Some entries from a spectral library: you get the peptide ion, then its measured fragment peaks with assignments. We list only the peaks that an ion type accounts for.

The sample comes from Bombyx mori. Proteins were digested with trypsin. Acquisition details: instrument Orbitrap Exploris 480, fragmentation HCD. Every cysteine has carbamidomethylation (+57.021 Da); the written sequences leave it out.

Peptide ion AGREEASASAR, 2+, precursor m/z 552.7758
157.109 7 y1-H2O
158.093 16 y1-NH3
175.120 100 y1
268.141 12 b3-NH3
396.199 21 b4-H2O
397.182 10 b4-NH3
491.258 9 y5
543.778 10 p-H2O^2
562.298 16 y6
691.347 15 y7
772.360 7 b8
820.385 22 y8
859.398 7 b9
Confidence: very high

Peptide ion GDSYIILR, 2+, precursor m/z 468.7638
136.077 83 imm Y
145.062 15 a2
158.093 6 y1-NH3
173.057 22 b2
175.120 42 y1
242.079 9 b3-H2O
260.090 11 b3
271.178 14 y2-NH3
288.205 18 y2
364.190 5 internal-SYI
384.262 5 y3-NH3
401.290 64 y3
405.141 4 b4-H2O
514.375 100 y4
677.441 30 y5
764.472 30 y6
Confidence: very high

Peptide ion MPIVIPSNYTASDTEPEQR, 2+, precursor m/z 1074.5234
175.120 35 y1
201.106 13 a2
229.101 18 b2
303.179 22 y2
324.175 13 b3-H2O
342.186 100 b3
413.261 39 a4
441.256 93 b4
526.347 17 a5
529.273 33 y4
554.341 14 b5
759.366 29 y6
1032.474 10 y9
1133.521 11 y10
1134.524 14 y10 M+1
1594.720 20 y14
Confidence: very high

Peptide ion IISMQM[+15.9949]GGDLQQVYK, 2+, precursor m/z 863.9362
191.086 28 internal-SM-CO
199.182 100 a2
201.125 8 internal-IS
219.082 16 internal-SM
227.177 48 b2
242.152 5 internal-LQ
257.126 6 internal-QQ
260.108 10 internal-MQ
276.104 8 internal-QM[+15.9949]
292.168 7 y2-H2O
296.199 25 b3-H2O
310.178 57 y2
314.210 45 b3
347.140 20 internal-SMQ
409.248 18 y3
427.246 6 b4-H2O
460.225 6 internal-ISMQ
494.177 8 internal-SMQM[+15.9949]
520.285 8 y4-NH3
537.310 20 y4
632.808 5 y11-H2O^2
633.310 14 y11-NH3^2
648.346 6 y5-NH3
665.373 13 y5
778.455 18 y6
893.485 6 y7
894.488 7 y7 M+1
950.500 10 y8
1007.524 42 y9
1090.562 13 y10-CH4SO
1154.561 18 y10
1265.600 11 y11-NH3
1266.596 17 y11-NH3 M+1
1282.626 5 y11
1436.705 6 y13-CH4SO
Confidence: very high

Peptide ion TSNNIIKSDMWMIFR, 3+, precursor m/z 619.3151
158.094 7 y1-NH3
159.093 100 imm W
161.093 55 a2
171.078 9 b2-H2O
175.120 43 y1
184.073 9 internal-SN-H2O
189.088 31 b2
200.141 34 internal-NI-CO
202.083 17 internal-SN
217.137 10 internal-MI-CO
228.136 22 internal-NI
229.095 38 internal-NN
242.188 10 internal-IK
245.132 10 internal-MI
290.135 6 internal-MW-CO
305.162 14 y2-NH3
316.128 9 internal-SNN
318.131 7 internal-MW
322.189 29 y2
331.165 6 internal-KSD
342.179 24 internal-NNI
368.188 10 y5-NH3^2
400.152 8 b4-NH3
417.174 14 b4
429.215 7 internal-SNNI
435.274 53 y3
502.265 6 a5
513.235 9 b5-NH3
530.261 14 b5
566.315 95 y4
607.304 17 y9^2
752.396 60 y5
883.439 34 y6
998.466 24 y7
1085.496 76 y8
1213.596 43 y9
1326.678 28 y10
Confidence: very high